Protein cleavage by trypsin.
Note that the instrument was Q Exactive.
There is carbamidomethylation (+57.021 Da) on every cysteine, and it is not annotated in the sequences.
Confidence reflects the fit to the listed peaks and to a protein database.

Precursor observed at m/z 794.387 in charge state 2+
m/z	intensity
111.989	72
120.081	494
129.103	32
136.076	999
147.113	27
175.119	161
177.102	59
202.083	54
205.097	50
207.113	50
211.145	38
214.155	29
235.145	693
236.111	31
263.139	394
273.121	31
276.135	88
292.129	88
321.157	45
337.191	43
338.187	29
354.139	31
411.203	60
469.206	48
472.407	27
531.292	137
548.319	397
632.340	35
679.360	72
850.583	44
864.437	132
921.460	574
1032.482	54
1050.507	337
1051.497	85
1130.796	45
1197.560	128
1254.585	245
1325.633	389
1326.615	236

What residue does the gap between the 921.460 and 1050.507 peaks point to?
The residue matching the gap of 129.047 is glutamate (E), residue mass 129.043.

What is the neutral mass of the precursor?
1586.759 Da, from (m/z − 1.00728) × 2.

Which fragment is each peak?
120.081 is immonium F, 136.076 is immonium Y, 175.119 is y1, 177.102 is internal GF-CO, 205.097 is internal GF, 211.145 is internal PL, 235.145 is a2, 263.139 is b2, 276.135 is internal AGF, 292.129 is internal YAG, 321.157 is y2-NH3, 338.187 is y2, 531.292 is y4-NH3, 548.319 is y4, 679.360 is y5, 864.437 is y7, 921.460 is y8, 1050.507 is y9, 1254.585 is y11, 1325.633 is y12

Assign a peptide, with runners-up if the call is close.
1. VYAGFEGGQMPLYR, firm

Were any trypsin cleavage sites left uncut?
No site was missed.